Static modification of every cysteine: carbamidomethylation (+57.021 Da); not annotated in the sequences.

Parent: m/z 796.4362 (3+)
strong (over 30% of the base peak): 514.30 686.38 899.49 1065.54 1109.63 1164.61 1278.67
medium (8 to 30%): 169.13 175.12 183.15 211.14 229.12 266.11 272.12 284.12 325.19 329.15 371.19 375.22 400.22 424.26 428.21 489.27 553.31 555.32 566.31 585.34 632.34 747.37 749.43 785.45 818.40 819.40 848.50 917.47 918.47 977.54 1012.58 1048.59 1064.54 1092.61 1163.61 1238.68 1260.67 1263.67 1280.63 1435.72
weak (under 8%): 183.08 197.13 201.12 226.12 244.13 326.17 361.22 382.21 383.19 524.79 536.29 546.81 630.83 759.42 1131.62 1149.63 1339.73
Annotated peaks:
169.13 → internal-PV-CO
175.12 → y(1)
183.15 → internal-PL-CO
197.13 → internal-PV
201.12 → internal-VT
211.14 → internal-PL
226.12 → internal-PQ
229.12 → internal-VE
325.19 → internal-QPV
375.22 → b(7) 2+
400.22 → y(3)-NH3
424.26 → internal-QPVV
489.27 → b(9) 2+
514.30 → y(4)
524.79 → b(10) 2+
536.29 → b(5)-NH3
546.81 → y(10)-NH3 2+
553.31 → b(5)
555.32 → y(10) 2+
566.31 → b(11)-H2O 2+
585.34 → y(5)
630.83 → b(12)-H2O 2+
686.38 → y(6)
749.43 → b(7)
785.45 → y(7)
848.50 → b(8)
899.49 → y(8)
977.54 → b(9)
1012.58 → y(9)
1048.59 → b(10)
1092.61 → y(10)-NH3
1109.63 → y(10)
1131.62 → b(11)-H2O
1149.63 → b(11)
1238.68 → y(11)
1260.67 → b(12)-H2O
1278.67 → b(12)
1339.73 → y(12)
Best candidate: KPQAQPVVEATEPLNVTAPLER
Assignment confidence: 99%
Other contenders: nothing close
PTMs: none | Molecular formula: C105H175N29O34 | Calculated monoisotopic mass: 2386.2856 Da | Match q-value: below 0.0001 | Protein match: Serine/threonine kinase family protein (MXAN_0117, Q1DG23) | Location: 283-304 | Organism: Myxococcus xanthus | Precursor neutral mass: 2386.287 Da | Residues the ladder does not order: K1-Q5, P6-V7, P19-E21
Likely also present: GVDGVVFVADSQIER, charge 2, m/z 795.91; its peaks: b(3) 272.12, b(4) 329.15, b(5) 428.21, y(5) 632.34, y(6) 747.37, y(7) 818.40, y(8) 917.47, y(9) 1064.54, y(10) 1163.61

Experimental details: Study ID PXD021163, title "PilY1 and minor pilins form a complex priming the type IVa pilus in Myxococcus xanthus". Taxon: Myxococcus xanthus DK 1622. Recorded for this sample: strain: DK1622 derivative. Proteins were cut into peptides with trypsin. Which instrument? Q Exactive.